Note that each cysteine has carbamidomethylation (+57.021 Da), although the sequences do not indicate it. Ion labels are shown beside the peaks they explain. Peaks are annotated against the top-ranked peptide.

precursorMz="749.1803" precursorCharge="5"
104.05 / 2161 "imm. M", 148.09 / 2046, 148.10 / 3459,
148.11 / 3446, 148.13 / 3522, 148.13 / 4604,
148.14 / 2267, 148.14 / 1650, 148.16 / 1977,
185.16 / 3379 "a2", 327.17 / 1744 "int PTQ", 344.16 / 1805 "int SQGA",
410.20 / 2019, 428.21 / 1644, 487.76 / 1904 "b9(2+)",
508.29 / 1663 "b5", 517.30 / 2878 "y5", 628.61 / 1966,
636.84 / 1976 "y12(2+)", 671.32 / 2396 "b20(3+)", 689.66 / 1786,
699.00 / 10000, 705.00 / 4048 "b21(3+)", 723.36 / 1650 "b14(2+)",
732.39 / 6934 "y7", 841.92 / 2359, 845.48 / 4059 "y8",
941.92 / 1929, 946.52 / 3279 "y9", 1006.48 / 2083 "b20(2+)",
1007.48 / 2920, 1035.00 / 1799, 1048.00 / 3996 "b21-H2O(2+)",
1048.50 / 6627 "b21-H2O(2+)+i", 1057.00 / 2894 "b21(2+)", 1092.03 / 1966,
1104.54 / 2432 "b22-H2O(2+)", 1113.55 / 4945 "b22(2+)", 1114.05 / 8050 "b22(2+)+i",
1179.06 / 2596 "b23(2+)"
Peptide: VISHAISEHVEDAGVHSGDATLMLPTQTISQGAIEK - 90%
Modified residues: none | Chemical formula: C160H261N45O56S | Calculated monoisotopic mass: 3740.8680 Da | Error: -0.8 ppm | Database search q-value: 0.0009 | Protein: Carbamoyl-phosphate synthase [ammonia], mitochondrial (CPS1, P31327) | Protein's organism: Homo sapiens | Neutral mass: 3740.865 Da | Residues whose order the peaks leave open: V1-A5, I6-H9, V10-G14, V15-A20, P25-Q27, S30-Q31, G32-K36

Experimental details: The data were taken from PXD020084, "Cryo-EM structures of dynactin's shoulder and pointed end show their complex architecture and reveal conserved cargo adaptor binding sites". Sample from Homo sapiens. Sample conditions: run type: fraction series; material: purified dynactin complex from brain; treatment: BS3 crosslinking; dose: 1.5 mM BS3; time: 2 hours crosslinking at 4 °C; extract: strong cation exchange crosslink enrichment; fraction: SCX fractions 20-21. Protein cleavage by trypsin. Spectra were acquired on Orbitrap Fusion Lumos.